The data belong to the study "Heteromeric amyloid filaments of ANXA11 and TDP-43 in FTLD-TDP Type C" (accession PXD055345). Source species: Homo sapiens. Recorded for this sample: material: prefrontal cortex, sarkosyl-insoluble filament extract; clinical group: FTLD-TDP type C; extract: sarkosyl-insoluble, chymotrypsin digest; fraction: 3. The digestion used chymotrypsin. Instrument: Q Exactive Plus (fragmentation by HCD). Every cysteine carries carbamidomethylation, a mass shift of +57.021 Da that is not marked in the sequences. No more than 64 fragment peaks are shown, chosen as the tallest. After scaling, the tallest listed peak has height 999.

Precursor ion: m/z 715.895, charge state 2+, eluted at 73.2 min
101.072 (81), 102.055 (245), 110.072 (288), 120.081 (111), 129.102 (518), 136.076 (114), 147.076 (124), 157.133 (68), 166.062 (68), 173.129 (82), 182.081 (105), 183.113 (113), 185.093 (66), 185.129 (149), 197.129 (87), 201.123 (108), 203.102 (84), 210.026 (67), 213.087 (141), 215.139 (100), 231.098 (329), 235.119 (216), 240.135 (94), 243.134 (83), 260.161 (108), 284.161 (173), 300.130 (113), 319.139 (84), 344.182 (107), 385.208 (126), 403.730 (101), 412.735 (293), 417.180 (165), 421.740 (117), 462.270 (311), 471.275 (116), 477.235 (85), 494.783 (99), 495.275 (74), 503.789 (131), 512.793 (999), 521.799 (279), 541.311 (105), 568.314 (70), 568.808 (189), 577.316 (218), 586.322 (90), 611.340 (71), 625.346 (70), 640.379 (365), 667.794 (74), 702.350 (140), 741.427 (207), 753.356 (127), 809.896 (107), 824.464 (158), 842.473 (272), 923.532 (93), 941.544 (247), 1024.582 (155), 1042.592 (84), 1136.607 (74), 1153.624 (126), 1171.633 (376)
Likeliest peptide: NGQKLVTTVTEIAG
Assignment confidence: confident, 99%
Elemental formula: C61H107N17O22; Calculated monoisotopic mass: 1429.7777 Da; Share of listed intensity explained: 65%; Bonds covered: 9 of 13; Protein match: Adenylyl cyclase-associated protein 1 (CAP1, Q01518); Species: Homo sapiens; Residues the ladder does not order: N1-Q3, K4-L5, A13-G14
Ions assigned: b10-H2O 2+ (512.793) | b11 (1171.633) | b6 (640.379) | int(TE) (231.098) | b9-H2O 2+ (462.270) | b8-H2O 2+ (412.735) | b10 2+ (521.799) | b8 (842.473) | b9 (941.544) | immonium E (102.055) | b11-H2O 2+ (577.316) | b7 (741.427) | b8-H2O (824.464) | b10-H2O (1024.582) | int(IA) (185.129) | int(TE-H2O) (213.087) | b11-H2O (1153.624) | y2 (147.076) | b8 2+ (421.740) | b9 2+ (471.275) | int(VT-H2O) (183.113) | b3 (300.130) | y3 (260.161) | int(VT) (201.123) | int(TEI) (344.182) | b5 (541.311) | int(EI-CO) (215.139) | b9-H2O (923.532) | b11 2+ (586.322) | int(TT) (203.102) | b10 (1042.592) | int(EI) (243.134) | int(VT-CO) (173.129) | immonium Q (101.072) | int(IA-CO) (157.133) | int(TT-H2O) (185.093)